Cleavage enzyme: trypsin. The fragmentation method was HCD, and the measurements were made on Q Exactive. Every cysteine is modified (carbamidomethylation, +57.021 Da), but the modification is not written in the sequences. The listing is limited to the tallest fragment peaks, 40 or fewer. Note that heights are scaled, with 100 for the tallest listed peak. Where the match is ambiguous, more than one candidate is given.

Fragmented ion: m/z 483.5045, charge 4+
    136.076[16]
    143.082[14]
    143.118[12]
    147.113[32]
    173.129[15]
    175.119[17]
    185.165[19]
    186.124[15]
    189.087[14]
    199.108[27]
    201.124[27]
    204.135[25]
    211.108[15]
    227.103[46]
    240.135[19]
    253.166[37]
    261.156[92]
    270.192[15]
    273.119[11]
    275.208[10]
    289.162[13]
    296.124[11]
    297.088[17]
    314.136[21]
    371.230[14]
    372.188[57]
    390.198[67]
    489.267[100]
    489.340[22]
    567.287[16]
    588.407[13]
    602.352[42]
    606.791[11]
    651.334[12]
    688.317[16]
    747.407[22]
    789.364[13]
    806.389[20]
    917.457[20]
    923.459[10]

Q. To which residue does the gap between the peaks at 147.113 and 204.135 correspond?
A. Difference 57.022, in line with glycine (G) (residue mass 57.021).

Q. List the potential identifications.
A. KELSDDTKPESVIVEGGK
How sure: near certain, 99%

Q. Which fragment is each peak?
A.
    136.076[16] ?
    143.082[14] ?
    143.118[12] ?
    147.113[32] y1
    173.129[15] int(LS-CO)
    175.119[17] ?
    185.165[19] ?
    186.124[15] y2-H2O
    189.087[14] ?
    199.108[27] int(PE-CO)
    201.124[27] int(LS)
    204.135[25] y2
    211.108[15] ?
    227.103[46] int(PE)
    240.135[19] b2-H2O
    253.166[37] ?
    261.156[92] y3
    270.192[15] ?
    273.119[11] ?
    275.208[10] ?
    289.162[13] ?
    296.124[11] int(PES-H2O)
    297.088[17] ?
    314.136[21] int(PES)
    371.230[14] b3
    372.188[57] y4-H2O
    390.198[67] y4
    489.267[100] y5
    489.340[22] ?
    567.287[16] ?
    588.407[13] ?
    602.352[42] y6
    606.791[11] b11-H2O++
    651.334[12] ?
    688.317[16] b6
    747.407[22] ?
    789.364[13] b7
    806.389[20] ?
    917.457[20] b8
    923.459[10] ?

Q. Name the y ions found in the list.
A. y1, y2, y3, y4, y5 and y6.

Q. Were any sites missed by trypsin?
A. 1 missed: after K1.

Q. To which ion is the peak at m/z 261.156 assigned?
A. m/z 261.156 represents y3, namely the last 3 residues (GGK), charge 1+.